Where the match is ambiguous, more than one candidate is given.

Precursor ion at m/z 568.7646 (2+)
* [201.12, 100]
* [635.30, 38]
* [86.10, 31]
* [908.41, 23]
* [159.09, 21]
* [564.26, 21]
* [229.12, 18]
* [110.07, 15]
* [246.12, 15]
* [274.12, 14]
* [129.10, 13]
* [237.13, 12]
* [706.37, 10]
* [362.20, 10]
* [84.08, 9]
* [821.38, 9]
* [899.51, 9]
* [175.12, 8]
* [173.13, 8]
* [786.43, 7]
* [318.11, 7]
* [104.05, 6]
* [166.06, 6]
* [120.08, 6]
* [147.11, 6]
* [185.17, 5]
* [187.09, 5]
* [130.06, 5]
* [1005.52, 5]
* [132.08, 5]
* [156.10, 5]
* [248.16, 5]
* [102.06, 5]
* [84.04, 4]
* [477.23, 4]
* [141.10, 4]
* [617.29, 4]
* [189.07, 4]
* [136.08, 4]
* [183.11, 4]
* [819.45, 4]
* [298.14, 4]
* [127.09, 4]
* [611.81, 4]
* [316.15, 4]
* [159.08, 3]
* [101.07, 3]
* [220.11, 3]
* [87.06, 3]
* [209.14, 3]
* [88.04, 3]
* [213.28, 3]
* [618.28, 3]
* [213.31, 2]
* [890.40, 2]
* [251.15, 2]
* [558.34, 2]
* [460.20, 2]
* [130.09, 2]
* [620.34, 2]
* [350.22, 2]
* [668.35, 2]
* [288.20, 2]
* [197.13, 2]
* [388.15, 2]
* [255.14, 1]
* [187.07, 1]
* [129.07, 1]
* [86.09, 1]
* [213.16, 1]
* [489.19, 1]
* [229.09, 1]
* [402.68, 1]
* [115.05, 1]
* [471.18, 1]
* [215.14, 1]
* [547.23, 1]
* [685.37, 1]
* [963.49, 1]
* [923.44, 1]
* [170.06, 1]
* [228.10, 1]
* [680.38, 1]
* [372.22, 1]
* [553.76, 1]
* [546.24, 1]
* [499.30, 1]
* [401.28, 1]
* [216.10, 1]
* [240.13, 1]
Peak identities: 147.11 is y1 +K, 248.16 is y2 +T, 362.20 is y3 +N, 477.23 is y4 +D, 564.26 is y5 +S, 635.30 is y6 +A, 821.38 is y7 +W, 908.41 is y8 +S, 229.12 is b2 +DI, 316.15 is b3 +S, 129.10 is y1-18, 130.09 is y1-17, 460.20 is y4-17, 274.12 is y5-17^2, 617.29 is y6-18, 618.28 is y6-17, 402.68 is y7-17^2, 890.40 is y8-18, 298.14 is b3-18, 88.04 is a1, 201.12 is a2, 159.08 is int AS, 216.10 is int NT, 388.15 is int ASDN, 84.08 is immonium K-17, 86.10 is immonium L/I, 87.06 is immonium N, 159.09 is immonium W
Peptide candidates:
1. DISWASDNTK (confident)
PTMs: none | Chemical formula: C48H73N13O19 | Calculated mass: 1135.5146 Da | Share of listed intensity explained: 61% | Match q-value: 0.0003 | Protein's organism: Dreissena polymorpha | Measured neutral mass: 1135.515 Da | Order taken from the database: D1-I2

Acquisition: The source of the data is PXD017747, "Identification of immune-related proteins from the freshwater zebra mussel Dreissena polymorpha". The sample material stems from Dreissena polymorpha. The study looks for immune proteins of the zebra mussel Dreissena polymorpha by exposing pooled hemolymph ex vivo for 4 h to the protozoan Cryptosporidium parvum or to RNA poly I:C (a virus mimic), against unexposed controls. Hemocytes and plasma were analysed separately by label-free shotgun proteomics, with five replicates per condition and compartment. The protein sample was treated with trypsin for digestion. MS/MS acquired on Q Exactive HF.